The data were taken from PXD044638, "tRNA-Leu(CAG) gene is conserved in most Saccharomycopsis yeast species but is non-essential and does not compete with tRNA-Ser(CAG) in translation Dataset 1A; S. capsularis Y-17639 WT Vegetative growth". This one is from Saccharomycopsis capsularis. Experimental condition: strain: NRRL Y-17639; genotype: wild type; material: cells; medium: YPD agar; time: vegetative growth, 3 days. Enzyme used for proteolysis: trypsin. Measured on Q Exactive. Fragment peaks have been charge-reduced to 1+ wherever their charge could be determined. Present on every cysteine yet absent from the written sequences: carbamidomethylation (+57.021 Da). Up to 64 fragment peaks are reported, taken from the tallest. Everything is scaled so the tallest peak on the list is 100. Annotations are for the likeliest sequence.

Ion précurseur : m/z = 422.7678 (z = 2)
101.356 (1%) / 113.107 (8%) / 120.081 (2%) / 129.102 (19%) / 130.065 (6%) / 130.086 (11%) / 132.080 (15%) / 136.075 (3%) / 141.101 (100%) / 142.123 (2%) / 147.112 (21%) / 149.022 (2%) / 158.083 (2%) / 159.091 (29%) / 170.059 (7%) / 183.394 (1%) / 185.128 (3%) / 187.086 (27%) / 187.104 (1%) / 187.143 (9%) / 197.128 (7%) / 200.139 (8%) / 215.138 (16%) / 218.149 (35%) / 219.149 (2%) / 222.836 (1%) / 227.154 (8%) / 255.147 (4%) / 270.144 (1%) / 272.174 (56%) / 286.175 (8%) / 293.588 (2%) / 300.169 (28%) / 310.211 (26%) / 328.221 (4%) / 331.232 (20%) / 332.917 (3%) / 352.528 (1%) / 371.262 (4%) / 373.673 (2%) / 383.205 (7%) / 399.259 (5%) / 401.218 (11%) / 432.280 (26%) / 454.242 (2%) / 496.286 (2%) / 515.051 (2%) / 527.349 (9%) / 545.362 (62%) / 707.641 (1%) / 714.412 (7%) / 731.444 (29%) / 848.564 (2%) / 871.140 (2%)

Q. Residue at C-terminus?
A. Lysine (K).

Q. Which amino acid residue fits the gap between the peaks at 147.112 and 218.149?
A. Here the gap is 71.037, a match for alanine (A) with its residue mass of 71.037.

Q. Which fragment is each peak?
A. y1-H2O at 129.102, y1-NH3 at 130.086, y1 at 147.112, immonium W at 159.091, int LA at 185.128, int LT-CO at 187.143, int LT-H2O at 197.128, y2-H2O at 200.139, int LT at 215.138, y2 at 218.149, y2 iso1 at 219.149, a2 at 272.174, int TLA at 286.175, b2 at 300.169, int LTL-H2O at 310.211, int LTL at 328.221, y3 at 331.232, int WLT-H2O at 383.205, int LTLA at 399.259, int WLT at 401.218, y4 at 432.280, b4-H2O at 496.286, y5-H2O at 527.349, y5 at 545.362, y6-NH3 at 714.412, y6 at 731.444

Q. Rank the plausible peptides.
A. LWLTLAK
Probability correct: 0.99